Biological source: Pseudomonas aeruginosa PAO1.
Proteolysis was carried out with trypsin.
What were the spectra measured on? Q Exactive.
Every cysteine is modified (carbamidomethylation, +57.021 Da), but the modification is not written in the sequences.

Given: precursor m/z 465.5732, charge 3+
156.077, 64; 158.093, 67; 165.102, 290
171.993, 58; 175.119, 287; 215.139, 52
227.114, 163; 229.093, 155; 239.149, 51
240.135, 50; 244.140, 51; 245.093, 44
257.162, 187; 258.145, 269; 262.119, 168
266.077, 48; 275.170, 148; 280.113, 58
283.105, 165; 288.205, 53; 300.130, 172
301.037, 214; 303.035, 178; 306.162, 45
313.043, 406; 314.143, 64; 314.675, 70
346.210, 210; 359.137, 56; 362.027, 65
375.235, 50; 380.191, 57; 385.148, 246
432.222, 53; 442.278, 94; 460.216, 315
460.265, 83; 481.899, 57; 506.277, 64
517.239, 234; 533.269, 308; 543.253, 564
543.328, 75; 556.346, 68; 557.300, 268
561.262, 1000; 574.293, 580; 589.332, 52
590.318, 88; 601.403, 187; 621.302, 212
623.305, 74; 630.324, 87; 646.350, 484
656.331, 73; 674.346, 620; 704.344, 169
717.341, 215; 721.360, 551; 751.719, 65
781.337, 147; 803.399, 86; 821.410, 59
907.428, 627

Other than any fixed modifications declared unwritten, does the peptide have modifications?
No reportable modification.

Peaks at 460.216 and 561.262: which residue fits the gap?
The gap comes to 101.046. The residue that fits is threonine (T), residue mass 101.048.

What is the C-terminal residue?
Lysine, K.

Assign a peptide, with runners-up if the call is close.
* SRSETLFNNAQK	firm

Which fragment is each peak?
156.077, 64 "none"; 158.093, 67 "none"; 165.102, 290 "none"
171.993, 58 "none"; 175.119, 287 "none"; 215.139, 52 "internal-TL"
227.114, 163 "b2-17"; 229.093, 155 "internal-NN"; 239.149, 51 "none"
240.135, 50 "none"; 244.140, 51 "b2"; 245.093, 44 "none"
257.162, 187 "y2-18"; 258.145, 269 "y2-17"; 262.119, 168 "internal-FN"
266.077, 48 "none"; 275.170, 148 "y2"; 280.113, 58 "none"
283.105, 165 "none"; 288.205, 53 "none"; 300.130, 172 "internal-NNA"
301.037, 214 "none"; 303.035, 178 "none"; 306.162, 45 "none"
313.043, 406 "none"; 314.143, 64 "b3-17"; 314.675, 70 "none"
346.210, 210 "y3"; 359.137, 56 "none"; 362.027, 65 "none"
375.235, 50 "none"; 380.191, 57 "none"; 385.148, 246 "none"
432.222, 53 "a4"; 442.278, 94 "none"; 460.216, 315 "b4"
460.265, 83 "none"; 481.899, 57 "none"; 506.277, 64 "none"
517.239, 234 "none"; 533.269, 308 "a5"; 543.253, 564 "b5-18"
543.328, 75 "none"; 556.346, 68 "none"; 557.300, 268 "none"
561.262, 1000 "b5"; 574.293, 580 "y5"; 589.332, 52 "none"
590.318, 88 "none"; 601.403, 187 "none"; 621.302, 212 "none"
623.305, 74 "none"; 630.324, 87 "none"; 646.350, 484 "a6"
656.331, 73 "b6-18"; 674.346, 620 "b6"; 704.344, 169 "y6-17"
717.341, 215 "none"; 721.360, 551 "y6"; 751.719, 65 "none"
781.337, 147 "none"; 803.399, 86 "b7-18"; 821.410, 59 "b7"
907.428, 627 "none"

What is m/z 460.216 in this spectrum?
The m/z 460.216 peak is b4, meaning the first 4 residues (SRSE), charge 1+.

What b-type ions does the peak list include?
b2, b4, b5, b6 and b7.